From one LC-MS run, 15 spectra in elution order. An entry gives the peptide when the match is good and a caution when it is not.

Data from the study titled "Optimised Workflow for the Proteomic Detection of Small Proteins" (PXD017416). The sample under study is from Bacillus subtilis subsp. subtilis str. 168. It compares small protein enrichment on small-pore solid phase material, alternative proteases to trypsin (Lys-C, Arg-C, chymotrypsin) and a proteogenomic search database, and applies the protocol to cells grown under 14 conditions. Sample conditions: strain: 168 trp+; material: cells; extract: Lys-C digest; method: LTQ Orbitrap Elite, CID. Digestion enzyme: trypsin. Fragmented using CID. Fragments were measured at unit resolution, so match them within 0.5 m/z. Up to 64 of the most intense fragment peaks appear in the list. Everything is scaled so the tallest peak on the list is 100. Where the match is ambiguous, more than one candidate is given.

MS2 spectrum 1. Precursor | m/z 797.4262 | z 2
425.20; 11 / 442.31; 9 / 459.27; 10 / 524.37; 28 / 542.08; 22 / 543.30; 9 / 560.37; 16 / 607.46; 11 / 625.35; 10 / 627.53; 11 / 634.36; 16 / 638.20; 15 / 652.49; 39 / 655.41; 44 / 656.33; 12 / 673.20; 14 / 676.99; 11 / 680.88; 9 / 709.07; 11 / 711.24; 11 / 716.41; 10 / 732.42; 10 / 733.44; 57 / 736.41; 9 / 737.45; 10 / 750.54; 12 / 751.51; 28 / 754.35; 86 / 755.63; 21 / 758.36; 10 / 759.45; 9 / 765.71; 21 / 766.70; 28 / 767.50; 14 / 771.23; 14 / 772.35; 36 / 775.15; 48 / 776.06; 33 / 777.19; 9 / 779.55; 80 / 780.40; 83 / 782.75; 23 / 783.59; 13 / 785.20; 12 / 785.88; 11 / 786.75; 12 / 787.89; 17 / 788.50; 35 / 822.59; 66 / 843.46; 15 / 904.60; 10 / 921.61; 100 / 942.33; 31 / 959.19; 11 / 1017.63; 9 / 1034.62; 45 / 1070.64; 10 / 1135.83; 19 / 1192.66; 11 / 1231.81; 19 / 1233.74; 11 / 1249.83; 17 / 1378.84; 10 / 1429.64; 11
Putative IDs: {"[+57.0215]-ASEGGTIVAVQYTIK": "55%"}
Annotated peaks: 524.37 = y4 | 652.49 = y5 | 751.51 = y6 | 822.59 = y7 | 921.61 = y8 | 1034.62 = y9 | 1135.83 = y10 | 1192.66 = y11 | 1249.83 = y12 | 1378.84 = y13 | 733.44 = y14^2 | 459.27 = b5 | 560.37 = b6 | 673.20 = b7 | 772.35 = b8 | 843.46 = b9 | 942.33 = b10 | 1070.64 = b11 | 1233.74 = b12 | 634.36 = y5-H2O | 904.60 = y8-NH3 | 1017.63 = y9-NH3 | 1231.81 = y12-H2O | 655.41 = b7-H2O | 754.35 = b8-H2O | 788.50 = parent-H2O^2 | 656.33 = b7-H2O isotope

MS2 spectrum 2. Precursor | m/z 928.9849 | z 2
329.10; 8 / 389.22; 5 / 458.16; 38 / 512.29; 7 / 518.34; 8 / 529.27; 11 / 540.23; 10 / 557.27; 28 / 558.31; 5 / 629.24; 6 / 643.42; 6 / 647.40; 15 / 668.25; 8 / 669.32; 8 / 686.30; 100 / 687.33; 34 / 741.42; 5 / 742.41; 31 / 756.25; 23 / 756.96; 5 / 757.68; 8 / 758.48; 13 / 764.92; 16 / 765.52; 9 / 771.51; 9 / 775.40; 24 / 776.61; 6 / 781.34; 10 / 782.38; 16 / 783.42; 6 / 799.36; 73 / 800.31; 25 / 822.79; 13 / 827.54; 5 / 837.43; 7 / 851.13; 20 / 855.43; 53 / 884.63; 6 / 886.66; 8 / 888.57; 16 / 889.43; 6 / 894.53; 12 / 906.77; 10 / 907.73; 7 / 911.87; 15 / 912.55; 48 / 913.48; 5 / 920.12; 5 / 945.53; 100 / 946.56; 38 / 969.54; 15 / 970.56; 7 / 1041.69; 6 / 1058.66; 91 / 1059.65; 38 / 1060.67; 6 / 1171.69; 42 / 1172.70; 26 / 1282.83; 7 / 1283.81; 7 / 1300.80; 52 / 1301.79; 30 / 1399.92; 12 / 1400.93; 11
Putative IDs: {"[+57.0215]-VGDEVEIIGLQEENKK": "80%"}
Annotated peaks: 389.22 = y3 | 518.34 = y4 | 647.40 = y5 | 775.40 = y6 | 888.57 = y7 | 945.53 = y8 | 1058.66 = y9 | 1171.69 = y10 | 1300.80 = y11 | 1399.92 = y12 | 764.92 = y13^2 | 822.79 = y14^2 | 851.13 = y15^2 | 329.10 = b3 | 458.16 = b4 | 557.27 = b5 | 686.30 = b6 | 799.36 = b7 | 912.55 = b8 | 969.54 = b9 | 758.48 = y6-NH3 | 1041.69 = y9-NH3 | 1282.83 = y11-H2O | 540.23 = b5-NH3 | 668.25 = b6-H2O | 781.34 = b7-H2O | 782.38 = b7-NH3 | 894.53 = b8-H2O | 529.27 = a5 | 771.51 = a7 | 920.12 = parent-H2O^2 | 558.31 = b5 isotope | 687.33 = b6 isotope | 783.42 = b7-NH3 isotope | 800.31 = b7 isotope | 889.43 = y7 isotope | 913.48 = b8 isotope | 946.56 = y8 isotope | 970.56 = b9 isotope | 1059.65 = y9 isotope | 1172.70 = y10 isotope | 1301.79 = y11 isotope | 1400.93 = y12 isotope

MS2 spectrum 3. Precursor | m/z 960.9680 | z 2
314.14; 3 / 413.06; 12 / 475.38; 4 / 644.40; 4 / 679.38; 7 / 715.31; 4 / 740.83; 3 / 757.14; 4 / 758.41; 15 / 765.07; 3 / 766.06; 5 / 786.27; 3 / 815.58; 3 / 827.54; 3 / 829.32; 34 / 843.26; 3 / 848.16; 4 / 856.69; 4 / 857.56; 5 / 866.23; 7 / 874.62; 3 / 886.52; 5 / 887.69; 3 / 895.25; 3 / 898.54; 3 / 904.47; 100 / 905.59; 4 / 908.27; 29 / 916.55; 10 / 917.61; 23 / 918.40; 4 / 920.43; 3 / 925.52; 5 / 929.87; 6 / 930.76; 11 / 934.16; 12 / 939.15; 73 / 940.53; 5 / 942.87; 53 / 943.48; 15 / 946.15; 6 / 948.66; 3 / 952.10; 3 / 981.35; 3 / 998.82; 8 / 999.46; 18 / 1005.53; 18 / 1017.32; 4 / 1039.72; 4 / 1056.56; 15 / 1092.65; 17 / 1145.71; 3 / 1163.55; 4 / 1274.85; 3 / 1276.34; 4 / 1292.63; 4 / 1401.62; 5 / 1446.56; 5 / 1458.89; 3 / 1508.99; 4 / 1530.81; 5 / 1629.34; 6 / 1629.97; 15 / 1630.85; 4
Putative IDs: {"[+43.0058]-AAQVSEEASTPQGFNTLK": "80%"}
Annotated peaks: 475.38 = y4 | 679.38 = y6 | 904.47 = y8 | 1005.53 = y9 | 1092.65 = y10 | 1163.55 = y11 | 1292.63 = y12 | 314.14 = b3 | 413.06 = b4 | 758.41 = b7 | 829.32 = b8 | 916.55 = b9 | 1017.32 = b10 | 1446.56 = b14 | 886.52 = y8-H2O | 1145.71 = y11-H2O | 898.54 = b9-H2O | 999.46 = b10-H2O | 952.10 = parent-H2O^2 | 887.69 = y8-H2O isotope | 905.59 = y8 isotope

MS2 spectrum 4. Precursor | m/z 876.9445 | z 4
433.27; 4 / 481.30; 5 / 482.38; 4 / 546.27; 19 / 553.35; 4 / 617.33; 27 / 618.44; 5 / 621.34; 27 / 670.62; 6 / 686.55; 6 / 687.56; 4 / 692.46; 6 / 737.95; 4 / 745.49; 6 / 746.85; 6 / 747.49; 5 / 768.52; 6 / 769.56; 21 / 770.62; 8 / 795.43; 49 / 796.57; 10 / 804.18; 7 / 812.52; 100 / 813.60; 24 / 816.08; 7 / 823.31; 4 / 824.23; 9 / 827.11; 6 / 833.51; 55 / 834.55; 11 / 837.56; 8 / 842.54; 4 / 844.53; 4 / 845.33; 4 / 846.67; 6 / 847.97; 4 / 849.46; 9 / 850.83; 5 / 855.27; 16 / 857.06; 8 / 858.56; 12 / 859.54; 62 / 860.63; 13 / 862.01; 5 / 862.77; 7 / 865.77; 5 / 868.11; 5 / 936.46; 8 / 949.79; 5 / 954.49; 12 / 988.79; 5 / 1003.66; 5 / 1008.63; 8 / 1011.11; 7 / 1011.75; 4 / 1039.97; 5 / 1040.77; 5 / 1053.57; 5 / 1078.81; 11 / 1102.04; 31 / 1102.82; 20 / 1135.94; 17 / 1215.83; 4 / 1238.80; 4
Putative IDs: {"VTADSGIHARPATVLVQ[+0.9840]TASKYDADVNLEYNGK": "50%", "VTADSGIHARPATVLVQTASKYDADVNLEYN[+0.9840]GK": "10%", "VTADSGIHARPATVLVQTASKYDADVN[+0.9840]LEYNGK": "5%"}
Annotated peaks, taking the likeliest candidate: 481.30 = y4 | 837.56 = y7 | 936.46 = y8 | 833.51 = y23^3 | 954.49 = y26^3 | 1078.81 = y30^3 | 1135.94 = y32^3 | 859.54 = b17^2 | 795.43 = b16^2 or b23^3

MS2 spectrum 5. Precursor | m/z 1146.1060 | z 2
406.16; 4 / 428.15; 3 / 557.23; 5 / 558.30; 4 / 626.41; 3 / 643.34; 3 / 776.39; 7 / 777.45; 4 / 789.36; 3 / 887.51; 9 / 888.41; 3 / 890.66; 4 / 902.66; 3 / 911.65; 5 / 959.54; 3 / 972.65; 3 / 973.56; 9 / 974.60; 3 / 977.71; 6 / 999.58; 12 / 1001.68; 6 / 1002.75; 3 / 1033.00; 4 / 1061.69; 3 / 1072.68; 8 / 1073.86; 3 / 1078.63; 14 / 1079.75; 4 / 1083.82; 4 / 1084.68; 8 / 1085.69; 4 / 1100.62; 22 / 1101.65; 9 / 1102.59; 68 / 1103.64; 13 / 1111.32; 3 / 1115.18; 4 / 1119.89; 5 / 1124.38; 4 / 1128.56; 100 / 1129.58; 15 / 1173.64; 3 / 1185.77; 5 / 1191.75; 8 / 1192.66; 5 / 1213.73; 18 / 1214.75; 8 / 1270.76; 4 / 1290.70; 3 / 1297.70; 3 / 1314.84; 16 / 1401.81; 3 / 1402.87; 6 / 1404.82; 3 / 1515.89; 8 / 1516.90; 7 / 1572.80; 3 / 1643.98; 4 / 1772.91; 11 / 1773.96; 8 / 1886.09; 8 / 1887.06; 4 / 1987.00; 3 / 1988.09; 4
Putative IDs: {"[+57.0215]-AVIERFNNVLTSNGAEITGTK": "65%"}
Annotated peaks: 776.39 = y8 | 890.66 = y9 | 977.71 = y10 | 1078.63 = y11 | 1191.75 = y12 | 1290.70 = y13 | 1404.82 = y14 | 911.65 = y17^2 | 626.41 = b5 | 887.51 = b7 | 1001.68 = b8 | 1100.62 = b9 | 1213.73 = b10 | 1314.84 = b11 | 1401.81 = b12 | 1515.89 = b13 | 1572.80 = b14 | 1643.98 = b15 | 1772.91 = b16 | 1886.09 = b17 | 1987.00 = b18 | 959.54 = y10-H2O | 1061.69 = y11-NH3 | 1173.64 = y12-H2O | 1297.70 = b11-NH3 | 973.56 = a8 | 1072.68 = a9 | 1185.77 = a10 | 777.45 = y8 isotope | 888.41 = b7 isotope | 1002.75 = b8 isotope | 1079.75 = y11 isotope | 1101.65 = b9 isotope | 1192.66 = y12 isotope | 1214.75 = b10 isotope | 1516.90 = b13 isotope | 1773.96 = b16 isotope | 1887.06 = b17 isotope

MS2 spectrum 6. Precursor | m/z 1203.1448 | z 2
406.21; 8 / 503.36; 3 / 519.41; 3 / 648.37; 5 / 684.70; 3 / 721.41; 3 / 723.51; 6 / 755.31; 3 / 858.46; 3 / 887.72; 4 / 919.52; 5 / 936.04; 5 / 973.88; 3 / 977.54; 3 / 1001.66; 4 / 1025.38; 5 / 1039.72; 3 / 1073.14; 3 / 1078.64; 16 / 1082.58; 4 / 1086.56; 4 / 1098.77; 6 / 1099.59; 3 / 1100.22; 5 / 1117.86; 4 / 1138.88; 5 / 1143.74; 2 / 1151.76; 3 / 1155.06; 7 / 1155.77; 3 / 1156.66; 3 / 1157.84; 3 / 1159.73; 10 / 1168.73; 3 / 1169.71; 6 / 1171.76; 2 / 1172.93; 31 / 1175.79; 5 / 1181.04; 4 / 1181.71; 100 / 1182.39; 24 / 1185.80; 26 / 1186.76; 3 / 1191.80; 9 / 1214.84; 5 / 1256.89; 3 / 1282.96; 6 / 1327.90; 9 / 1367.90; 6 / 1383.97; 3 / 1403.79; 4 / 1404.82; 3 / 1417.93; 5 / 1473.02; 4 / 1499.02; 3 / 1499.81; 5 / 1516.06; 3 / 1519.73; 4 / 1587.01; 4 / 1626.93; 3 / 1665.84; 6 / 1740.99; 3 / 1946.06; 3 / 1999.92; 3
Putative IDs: {"[+43.0058]-KAVIERFNNVLTSNGAEITGTK": "50%", "K[+43.0058]AVIERFNNVLTSNGAEITGTK": "35%"}
Annotated peaks, taking the likeliest candidate: 406.21 = y4 | 519.41 = y5 | 648.37 = y6 | 977.54 = y10 | 1078.64 = y11 | 1191.80 = y12 | 1665.84 = y16 | 1117.86 = y21^2 | 887.72 = b7 | 1001.66 = b8 | 1214.84 = b10 | 1327.90 = b11 | 1516.06 = b13 | 723.51 = b6-NH3 | 1098.77 = b9-NH3 | 1499.02 = b13-NH3 | 1740.99 = b16-NH3 | 1099.59 = b9-NH3 isotope

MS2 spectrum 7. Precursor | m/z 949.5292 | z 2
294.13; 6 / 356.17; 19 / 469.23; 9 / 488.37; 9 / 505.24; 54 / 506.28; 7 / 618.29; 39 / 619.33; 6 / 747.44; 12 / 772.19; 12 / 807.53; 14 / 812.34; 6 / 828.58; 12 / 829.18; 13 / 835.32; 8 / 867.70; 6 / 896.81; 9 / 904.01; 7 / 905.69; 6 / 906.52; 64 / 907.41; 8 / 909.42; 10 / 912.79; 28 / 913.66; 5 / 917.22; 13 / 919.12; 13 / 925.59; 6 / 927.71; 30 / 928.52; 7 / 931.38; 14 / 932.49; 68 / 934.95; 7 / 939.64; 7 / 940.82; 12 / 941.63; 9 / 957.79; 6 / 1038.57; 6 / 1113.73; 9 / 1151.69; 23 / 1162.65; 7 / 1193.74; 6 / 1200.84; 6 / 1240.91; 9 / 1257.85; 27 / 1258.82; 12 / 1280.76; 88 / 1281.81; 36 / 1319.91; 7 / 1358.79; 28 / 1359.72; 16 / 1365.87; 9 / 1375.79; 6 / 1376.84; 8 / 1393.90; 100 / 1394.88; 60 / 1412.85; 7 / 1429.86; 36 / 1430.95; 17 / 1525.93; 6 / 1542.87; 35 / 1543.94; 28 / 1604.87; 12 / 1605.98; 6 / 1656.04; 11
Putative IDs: {"[+57.0215]-NAIIATGSRPIELPNFK": "75%"}
Annotated peaks: 294.13 = y2 | 505.24 = y4 | 618.29 = y5 | 747.44 = y6 | 957.79 = y8 | 1113.73 = y9 | 1200.84 = y10 | 1257.85 = y11 | 1358.79 = y12 | 1429.86 = y13 | 1542.87 = y14 | 772.19 = y14^2 | 1656.04 = y15 | 828.58 = y15^2 | 356.17 = b3 | 469.23 = b4 | 1038.57 = b10 | 1151.69 = b11 | 1280.76 = b12 | 1393.90 = b13 | 1604.87 = b15 | 488.37 = y4-NH3 | 939.64 = y8-H2O | 1412.85 = y13-NH3 | 1525.93 = y14-NH3 | 1375.79 = b13-H2O | 1376.84 = b13-NH3 | 1365.87 = a13 | 940.82 = parent-H2O^2 | 506.28 = y4 isotope | 619.33 = y5 isotope | 1258.82 = y11 isotope | 1281.81 = b12 isotope | 1359.72 = y12 isotope | 1394.88 = b13 isotope | 1430.95 = y13 isotope | 1543.94 = y14 isotope | 1605.98 = b15 isotope

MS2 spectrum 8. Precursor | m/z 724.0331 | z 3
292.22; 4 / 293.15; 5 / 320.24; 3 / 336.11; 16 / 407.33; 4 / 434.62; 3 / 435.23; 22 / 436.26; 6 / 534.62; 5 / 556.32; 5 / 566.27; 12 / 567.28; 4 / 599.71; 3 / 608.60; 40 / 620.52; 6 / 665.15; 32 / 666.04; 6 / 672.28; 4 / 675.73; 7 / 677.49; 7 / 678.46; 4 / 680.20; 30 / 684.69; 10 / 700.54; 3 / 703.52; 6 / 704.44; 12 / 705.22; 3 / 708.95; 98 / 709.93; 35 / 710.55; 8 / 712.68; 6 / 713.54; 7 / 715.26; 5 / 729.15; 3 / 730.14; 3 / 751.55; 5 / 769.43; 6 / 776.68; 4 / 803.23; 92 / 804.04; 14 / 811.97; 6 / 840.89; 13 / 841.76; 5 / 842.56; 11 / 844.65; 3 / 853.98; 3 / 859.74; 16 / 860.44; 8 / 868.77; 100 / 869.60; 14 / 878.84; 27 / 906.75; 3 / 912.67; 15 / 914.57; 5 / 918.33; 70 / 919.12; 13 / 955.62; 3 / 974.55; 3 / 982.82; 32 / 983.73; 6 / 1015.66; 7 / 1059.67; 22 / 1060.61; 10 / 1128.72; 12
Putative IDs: {"[+43.0058]-YEVMYIIRPNIDEESKK": "85%"}
Annotated peaks: 1059.67 = y9 | 608.60 = y10^2 | 665.15 = y11^2 | 803.23 = y13^2 | 868.77 = y14^2 | 918.33 = y15^2 | 982.82 = y16^2 | 336.11 = b2 | 435.23 = b3 | 566.27 = b4 | 842.56 = b6 | 955.62 = b7 | 556.32 = b8^2 | 840.89 = b13^2 | 407.33 = a3 | 436.26 = b3 isotope | 567.28 = b4 isotope | 1060.61 = y9 isotope

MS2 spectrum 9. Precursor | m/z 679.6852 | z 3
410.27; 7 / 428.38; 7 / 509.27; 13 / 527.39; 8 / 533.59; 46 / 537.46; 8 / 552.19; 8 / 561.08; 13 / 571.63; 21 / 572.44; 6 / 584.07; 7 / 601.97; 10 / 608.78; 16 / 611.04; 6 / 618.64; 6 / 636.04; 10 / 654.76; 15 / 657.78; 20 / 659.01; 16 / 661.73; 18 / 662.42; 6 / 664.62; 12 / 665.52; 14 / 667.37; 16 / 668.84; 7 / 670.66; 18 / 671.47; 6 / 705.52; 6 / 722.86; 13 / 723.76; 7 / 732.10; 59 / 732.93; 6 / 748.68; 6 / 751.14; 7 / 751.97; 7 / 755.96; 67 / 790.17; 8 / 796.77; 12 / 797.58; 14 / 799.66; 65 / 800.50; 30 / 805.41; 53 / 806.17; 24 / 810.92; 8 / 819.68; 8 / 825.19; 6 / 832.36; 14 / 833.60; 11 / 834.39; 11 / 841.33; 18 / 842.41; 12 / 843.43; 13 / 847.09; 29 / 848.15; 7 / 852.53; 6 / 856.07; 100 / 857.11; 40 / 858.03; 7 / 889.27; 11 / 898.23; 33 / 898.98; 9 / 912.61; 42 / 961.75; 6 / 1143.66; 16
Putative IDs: no peptide assigned

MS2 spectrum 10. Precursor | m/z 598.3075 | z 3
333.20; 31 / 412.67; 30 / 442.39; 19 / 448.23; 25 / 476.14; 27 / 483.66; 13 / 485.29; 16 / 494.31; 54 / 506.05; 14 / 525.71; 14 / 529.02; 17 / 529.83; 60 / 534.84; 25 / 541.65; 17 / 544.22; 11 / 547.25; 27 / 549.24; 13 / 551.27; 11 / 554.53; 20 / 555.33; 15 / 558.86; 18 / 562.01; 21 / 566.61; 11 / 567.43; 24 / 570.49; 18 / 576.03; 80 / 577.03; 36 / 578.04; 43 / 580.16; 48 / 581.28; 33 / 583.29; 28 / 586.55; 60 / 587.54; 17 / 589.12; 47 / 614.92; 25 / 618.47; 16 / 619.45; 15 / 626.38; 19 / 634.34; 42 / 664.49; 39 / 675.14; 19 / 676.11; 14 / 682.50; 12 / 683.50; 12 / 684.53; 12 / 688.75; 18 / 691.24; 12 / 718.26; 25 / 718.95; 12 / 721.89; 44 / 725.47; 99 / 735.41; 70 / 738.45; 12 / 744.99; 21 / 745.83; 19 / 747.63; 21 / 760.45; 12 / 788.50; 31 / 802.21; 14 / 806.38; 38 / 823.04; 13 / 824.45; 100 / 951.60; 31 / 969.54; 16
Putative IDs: {"[+43.0058]-DKEPLVVYATSVDWK": "55%", "DK[+43.0058]EPLVVYATSVDWK": "10%"}
Annotated peaks, taking the likeliest candidate: 333.20 = y2 | 448.23 = y3 | 547.25 = y4 | 634.34 = y5 | 735.41 = y6 | 806.38 = y7 | 534.84 = y9^2 | 626.38 = b5 | 725.47 = b6 | 824.45 = b7 | 412.67 = b7^2 | 494.31 = b8^2 | 529.83 = b9^2 | 580.16 = b10^2 | 485.29 = y8^2 or b8-H2O^2 | 969.54 = y8 or b8-H2O

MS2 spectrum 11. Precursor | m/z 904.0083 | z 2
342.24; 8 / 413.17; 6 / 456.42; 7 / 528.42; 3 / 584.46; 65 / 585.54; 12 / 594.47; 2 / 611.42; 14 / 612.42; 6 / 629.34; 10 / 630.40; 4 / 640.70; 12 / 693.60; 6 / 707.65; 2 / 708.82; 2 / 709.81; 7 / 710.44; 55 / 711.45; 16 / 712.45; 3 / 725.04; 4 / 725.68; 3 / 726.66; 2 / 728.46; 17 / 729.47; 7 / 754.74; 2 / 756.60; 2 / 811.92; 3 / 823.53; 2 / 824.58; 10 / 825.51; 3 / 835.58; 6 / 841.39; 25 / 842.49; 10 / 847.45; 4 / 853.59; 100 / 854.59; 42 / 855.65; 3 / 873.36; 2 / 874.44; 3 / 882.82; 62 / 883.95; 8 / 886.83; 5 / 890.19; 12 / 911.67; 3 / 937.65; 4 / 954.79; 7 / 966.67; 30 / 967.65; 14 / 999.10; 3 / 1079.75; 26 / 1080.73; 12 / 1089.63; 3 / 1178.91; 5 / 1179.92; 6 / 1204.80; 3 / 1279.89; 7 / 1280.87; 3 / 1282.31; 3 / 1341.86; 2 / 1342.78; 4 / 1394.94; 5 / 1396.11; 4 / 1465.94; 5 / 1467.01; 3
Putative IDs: {"[+43.0058]-GQIADTVLLPGDPLRAK": "85%"}
Annotated peaks: 584.46 = y5 | 756.60 = y7 | 853.59 = y8 | 966.67 = y9 | 1079.75 = y10 | 1178.91 = y11 | 1279.89 = y12 | 640.70 = y12^2 | 1394.94 = y13 | 1465.94 = y14 | 342.24 = b3 | 413.17 = b4 | 528.42 = b5 | 629.34 = b6 | 728.46 = b7 | 841.39 = b8 | 835.58 = y8-H2O | 611.42 = b6-H2O | 710.44 = b7-H2O | 823.53 = b8-H2O | 824.58 = b8-NH3 | 937.65 = b9-NH3 | 585.54 = y5 isotope | 630.40 = b6 isotope | 729.47 = b7 isotope | 825.51 = b8-NH3 isotope | 842.49 = b8 isotope | 854.59 = y8 isotope | 967.65 = y9 isotope | 1080.73 = y10 isotope | 1280.87 = y12 isotope | 1396.11 = y13 isotope | 1467.01 = y14 isotope

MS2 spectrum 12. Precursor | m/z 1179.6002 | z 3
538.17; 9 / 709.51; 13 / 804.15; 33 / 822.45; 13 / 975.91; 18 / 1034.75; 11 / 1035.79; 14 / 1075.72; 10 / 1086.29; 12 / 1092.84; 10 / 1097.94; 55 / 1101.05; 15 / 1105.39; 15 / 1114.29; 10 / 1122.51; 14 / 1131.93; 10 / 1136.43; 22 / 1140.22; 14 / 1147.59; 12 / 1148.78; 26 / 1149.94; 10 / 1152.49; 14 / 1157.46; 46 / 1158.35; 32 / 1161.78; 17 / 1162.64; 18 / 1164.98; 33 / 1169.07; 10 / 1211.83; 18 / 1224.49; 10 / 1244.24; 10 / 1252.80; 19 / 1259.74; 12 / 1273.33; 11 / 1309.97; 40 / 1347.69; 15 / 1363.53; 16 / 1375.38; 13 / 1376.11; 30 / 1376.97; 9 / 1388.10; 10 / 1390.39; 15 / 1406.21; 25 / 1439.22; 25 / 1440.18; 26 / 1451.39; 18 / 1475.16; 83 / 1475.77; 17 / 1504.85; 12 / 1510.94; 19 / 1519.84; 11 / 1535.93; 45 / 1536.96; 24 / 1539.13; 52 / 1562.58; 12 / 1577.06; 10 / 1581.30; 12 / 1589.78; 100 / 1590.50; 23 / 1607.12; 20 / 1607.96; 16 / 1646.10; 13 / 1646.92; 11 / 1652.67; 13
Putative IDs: {"NMITGAAQMDGAILVVSAADGPMPQ[+0.9840]TREHILLSK": "55%", "NMITGAAQ[+0.9840]MDGAILVVSAADGPMPQTREHILLSK": "10%"}
Annotated peaks, taking the likeliest candidate: 1075.72 = y20^2 | 1224.49 = y23^2 | 1252.80 = y24^2 | 1309.97 = y25^2 | 1376.11 = y26^2 | 1440.18 = y27^2 | 1475.16 = y28^2 | 1510.94 = y29^2 | 1589.78 = y31^2 | 1097.94 = y32^3 | 1652.67 = b32^2 | 822.45 = y7-NH3 | 1147.59 = b24-H2O^2 | 1539.13 = b30^2 or y30^2

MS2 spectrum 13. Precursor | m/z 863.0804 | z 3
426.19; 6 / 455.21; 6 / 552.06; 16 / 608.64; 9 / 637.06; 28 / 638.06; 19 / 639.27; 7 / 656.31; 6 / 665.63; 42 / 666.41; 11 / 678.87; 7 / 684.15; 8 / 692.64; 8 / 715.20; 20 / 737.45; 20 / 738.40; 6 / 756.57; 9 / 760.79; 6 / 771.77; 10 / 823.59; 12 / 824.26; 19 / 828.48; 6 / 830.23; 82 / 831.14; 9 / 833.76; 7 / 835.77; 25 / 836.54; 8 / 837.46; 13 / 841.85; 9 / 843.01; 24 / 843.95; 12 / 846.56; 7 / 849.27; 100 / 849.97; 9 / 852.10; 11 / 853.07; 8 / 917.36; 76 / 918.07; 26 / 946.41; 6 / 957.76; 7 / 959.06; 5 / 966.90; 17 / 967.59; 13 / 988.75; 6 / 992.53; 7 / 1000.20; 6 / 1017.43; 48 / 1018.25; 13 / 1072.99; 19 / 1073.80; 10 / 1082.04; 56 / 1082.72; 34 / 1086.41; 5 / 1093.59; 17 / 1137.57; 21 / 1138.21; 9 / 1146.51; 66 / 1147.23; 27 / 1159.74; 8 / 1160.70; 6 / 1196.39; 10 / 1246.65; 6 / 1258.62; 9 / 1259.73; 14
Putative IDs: {"[+43.0058]-GPVEETVYQLVGGLRSGMGYC[+57.0215]GSK": "85%"}
Annotated peaks: 946.41 = y9 | 637.06 = y12^2 | 665.63 = y13^2 | 715.20 = y14^2 | 771.77 = y15^2 | 835.77 = y16^2 | 917.36 = y17^2 | 966.90 = y18^2 | 1017.43 = y19^2 | 1146.51 = y21^2 | 830.23 = y23^3 | 426.19 = b4 | 656.31 = b6 | 1159.74 = b10 | 1258.62 = b11 | 959.06 = b18^2 | 1160.70 = b10 isotope

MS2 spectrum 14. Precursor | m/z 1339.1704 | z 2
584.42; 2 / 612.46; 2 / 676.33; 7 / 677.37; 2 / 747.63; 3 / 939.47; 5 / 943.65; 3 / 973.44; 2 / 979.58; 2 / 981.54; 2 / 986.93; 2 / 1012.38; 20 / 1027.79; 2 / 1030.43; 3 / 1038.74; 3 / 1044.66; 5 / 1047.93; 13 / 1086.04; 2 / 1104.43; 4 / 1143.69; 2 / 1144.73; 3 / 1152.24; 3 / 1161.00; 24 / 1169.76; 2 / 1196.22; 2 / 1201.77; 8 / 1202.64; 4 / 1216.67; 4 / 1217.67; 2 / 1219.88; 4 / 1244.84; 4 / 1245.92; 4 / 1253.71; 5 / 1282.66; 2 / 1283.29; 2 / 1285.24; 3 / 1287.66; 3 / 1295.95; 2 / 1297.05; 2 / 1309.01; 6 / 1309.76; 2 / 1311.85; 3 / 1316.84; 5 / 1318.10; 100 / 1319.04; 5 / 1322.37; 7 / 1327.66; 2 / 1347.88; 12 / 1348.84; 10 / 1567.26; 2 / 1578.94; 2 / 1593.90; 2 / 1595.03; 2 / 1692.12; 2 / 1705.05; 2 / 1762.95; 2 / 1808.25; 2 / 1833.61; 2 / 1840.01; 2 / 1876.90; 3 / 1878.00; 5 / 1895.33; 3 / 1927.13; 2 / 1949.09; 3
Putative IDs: {"[+43.0058]-AGADIIAPSNMMDGFVTVIREALDK": "85%"}
Annotated peaks: 943.65 = y8 | 1044.66 = y9 | 1143.69 = y10 | 1347.88 = y12 | 1593.90 = y14 | 1012.38 = y18^2 | 1047.93 = y19^2 | 1161.00 = y21^2 | 1253.71 = y23^2 | 584.42 = b6 | 1348.84 = y12 isotope | 1595.03 = y14 isotope

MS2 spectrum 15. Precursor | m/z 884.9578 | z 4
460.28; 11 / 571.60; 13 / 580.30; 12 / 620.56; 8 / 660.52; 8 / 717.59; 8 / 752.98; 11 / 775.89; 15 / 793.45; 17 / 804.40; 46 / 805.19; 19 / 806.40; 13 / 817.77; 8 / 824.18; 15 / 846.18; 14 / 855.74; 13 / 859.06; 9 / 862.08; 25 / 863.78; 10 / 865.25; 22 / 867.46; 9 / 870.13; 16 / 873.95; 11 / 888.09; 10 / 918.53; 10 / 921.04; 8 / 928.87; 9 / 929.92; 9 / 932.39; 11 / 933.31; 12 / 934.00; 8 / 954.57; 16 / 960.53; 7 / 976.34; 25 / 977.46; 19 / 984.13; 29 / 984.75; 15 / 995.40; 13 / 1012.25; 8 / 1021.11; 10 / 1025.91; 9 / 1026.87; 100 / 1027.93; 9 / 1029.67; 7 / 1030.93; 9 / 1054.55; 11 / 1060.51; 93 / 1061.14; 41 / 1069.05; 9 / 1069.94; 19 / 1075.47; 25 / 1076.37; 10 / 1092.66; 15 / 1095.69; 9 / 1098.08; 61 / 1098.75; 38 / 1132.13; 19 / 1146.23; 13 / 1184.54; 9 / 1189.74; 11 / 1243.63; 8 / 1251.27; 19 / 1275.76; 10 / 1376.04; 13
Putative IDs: {"NMITGAAQMDGAILVVSAADGPMPQ[+0.9840]TREHILLSK": "75%"}
Annotated peaks: 804.40 = y14^2 | 862.08 = y15^2 | 933.31 = y17^2 | 1025.91 = y19^2 | 1075.47 = y20^2 | 717.59 = y20^3 | 1132.13 = y21^2 | 1376.04 = y26^2 | 960.53 = y27^3 | 984.13 = y28^3 | 1060.51 = y31^3 | 1098.08 = y32^3 | 918.53 = b9 | 1243.63 = y24-H2O^2 | 460.28 = y4 or b4 | 1026.87 = y30^3 or b30^3